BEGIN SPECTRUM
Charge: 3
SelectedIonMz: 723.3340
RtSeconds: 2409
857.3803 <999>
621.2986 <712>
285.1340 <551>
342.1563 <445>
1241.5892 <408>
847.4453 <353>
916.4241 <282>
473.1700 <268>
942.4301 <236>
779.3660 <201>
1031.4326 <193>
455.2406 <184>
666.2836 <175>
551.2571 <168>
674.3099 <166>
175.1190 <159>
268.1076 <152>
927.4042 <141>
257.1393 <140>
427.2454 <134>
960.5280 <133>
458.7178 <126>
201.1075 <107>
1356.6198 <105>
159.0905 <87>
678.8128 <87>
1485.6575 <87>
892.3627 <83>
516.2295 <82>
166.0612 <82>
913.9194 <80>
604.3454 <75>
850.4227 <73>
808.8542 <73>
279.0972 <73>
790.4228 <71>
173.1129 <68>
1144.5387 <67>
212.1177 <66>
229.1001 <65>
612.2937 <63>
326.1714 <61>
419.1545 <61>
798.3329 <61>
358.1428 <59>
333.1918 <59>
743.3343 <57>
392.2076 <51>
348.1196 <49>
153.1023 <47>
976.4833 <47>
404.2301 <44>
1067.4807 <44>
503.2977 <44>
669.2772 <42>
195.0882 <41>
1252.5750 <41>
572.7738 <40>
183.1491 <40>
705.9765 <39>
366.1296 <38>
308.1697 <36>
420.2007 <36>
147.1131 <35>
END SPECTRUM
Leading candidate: FHGLPMEDPLDHLDNFDR (0.99)
Formula: C96H138N26O30S
Calculated monoisotopic mass: 2166.9793 Da
Precursor mass error: +0.4 ppm
Bond coverage: 15 of 17
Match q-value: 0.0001
Precursor neutral mass: 2166.980 Da
Fragment assignments:
y1 175.1190
int. HG 195.0882
int. PM-28 201.1075
int. PM 229.1001
a2 257.1393
b2 285.1340
int. HGL 308.1697
int. DPL 326.1714
b3 342.1563
int. PME 358.1428
a4 427.2454
b4 455.2406
y7(2+) 458.7178
int. PMED 473.1700
y8(2+) 516.2295
y4 551.2571
y9(2+) 572.7738
y10-18(2+) 612.2937
y10(2+) 621.2986
y5 666.2836
y17(3+) 674.3099
y11(2+) 678.8128
y12(2+) 743.3343
y6 779.3660
y13(2+) 808.8542
y14(2+) 857.3803
y15(2+) 913.9194
y7 916.4241
b8 927.4042
y16(2+) 942.4301
y9 1144.5387
y10 1241.5892
b11 1252.5750
y11 1356.6198
y12 1485.6575

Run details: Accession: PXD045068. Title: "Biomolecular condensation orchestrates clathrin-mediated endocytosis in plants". Source organism: Arabidopsis thaliana. PSB-D Arabidopsis cell suspension cultures expressing AtEH1-linker-TurboID; biotinylated proteins streptavidin-enriched and digested; LC-MS/MS on Q Exactive; Mascot search; enrichment scored against unrelated-bait TurboID datasets. Recorded for this sample: strain: PSB-D; material: cell suspension culture. The digesting enzyme was trypsin. Measured on Q Exactive.